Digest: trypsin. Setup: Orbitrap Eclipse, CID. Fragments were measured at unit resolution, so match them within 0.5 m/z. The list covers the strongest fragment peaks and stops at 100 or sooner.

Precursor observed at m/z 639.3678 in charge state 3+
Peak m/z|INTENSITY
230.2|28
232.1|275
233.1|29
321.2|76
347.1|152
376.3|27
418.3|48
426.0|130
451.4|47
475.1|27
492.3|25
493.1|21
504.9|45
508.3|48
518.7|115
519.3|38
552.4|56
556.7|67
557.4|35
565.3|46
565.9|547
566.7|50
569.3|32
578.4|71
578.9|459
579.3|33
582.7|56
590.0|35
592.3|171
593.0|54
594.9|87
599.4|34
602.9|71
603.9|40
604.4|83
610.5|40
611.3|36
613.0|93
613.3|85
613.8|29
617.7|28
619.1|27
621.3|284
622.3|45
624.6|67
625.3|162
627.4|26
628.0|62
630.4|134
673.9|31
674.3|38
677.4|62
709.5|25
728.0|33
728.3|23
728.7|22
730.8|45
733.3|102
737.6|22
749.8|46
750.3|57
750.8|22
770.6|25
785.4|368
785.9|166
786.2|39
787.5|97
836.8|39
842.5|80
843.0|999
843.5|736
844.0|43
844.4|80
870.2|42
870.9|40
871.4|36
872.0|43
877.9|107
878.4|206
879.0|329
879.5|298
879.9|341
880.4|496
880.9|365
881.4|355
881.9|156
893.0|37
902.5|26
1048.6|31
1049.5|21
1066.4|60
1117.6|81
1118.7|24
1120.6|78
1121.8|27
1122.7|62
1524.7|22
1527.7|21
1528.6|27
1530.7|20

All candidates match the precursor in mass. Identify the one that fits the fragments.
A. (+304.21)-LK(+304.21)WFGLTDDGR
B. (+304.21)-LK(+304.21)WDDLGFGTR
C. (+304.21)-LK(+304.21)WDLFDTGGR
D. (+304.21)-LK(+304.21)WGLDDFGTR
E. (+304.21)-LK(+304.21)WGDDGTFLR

Best fit: A

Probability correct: 99%
Peaks accounted for: 232.1 = y(2); 347.1 = y(3); 733.3 = y(7); 880.4 = y(8); 1066.4 = y(9); 418.3 = b(1); 426.0 = b(2)^2; 518.7 = b(3)^2; 592.3 = b(4)^2; 621.3 = b(5)^2; 677.4 = b(6)^2; 728.0 = b(7)^2; 785.4 = b(8)^2; 843.0 = b(9)^2